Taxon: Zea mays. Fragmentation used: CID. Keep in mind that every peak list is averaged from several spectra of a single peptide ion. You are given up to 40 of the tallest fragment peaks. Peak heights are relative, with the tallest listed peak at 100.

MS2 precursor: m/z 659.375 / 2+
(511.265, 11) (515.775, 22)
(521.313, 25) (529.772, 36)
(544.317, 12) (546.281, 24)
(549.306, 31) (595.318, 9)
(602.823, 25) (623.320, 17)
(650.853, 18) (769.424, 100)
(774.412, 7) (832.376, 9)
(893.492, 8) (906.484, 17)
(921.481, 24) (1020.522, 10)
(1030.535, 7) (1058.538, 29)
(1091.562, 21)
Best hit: ILANHPQFHIK
Est. probability: 99%
PTMs: none
Elemental formula: C62H96N18O14
Monoisotopic mass: 1316.7353 Da
Cleavages seen: 8 of 10
Order taken from the database: P6-Q7, I10-K11
Peak identities:
(511.265, 11)(unassigned) (515.775, 22)(unassigned)
(521.313, 25)(a5) (529.772, 36)(b9 2+)
(544.317, 12)(y4) (546.281, 24)(y9 2+)
(549.306, 31)(b5) (595.318, 9)(unassigned)
(602.823, 25)(y10 2+) (623.320, 17)(int(PQFHI))
(650.853, 18)(precursor-NH3 2+) (769.424, 100)(y6)
(774.412, 7)(b7) (832.376, 9)(unassigned)
(893.492, 8)(a8) (906.484, 17)(y7)
(921.481, 24)(b8) (1020.522, 10)(y8)
(1030.535, 7)(a9) (1058.538, 29)(b9)
(1091.562, 21)(y9)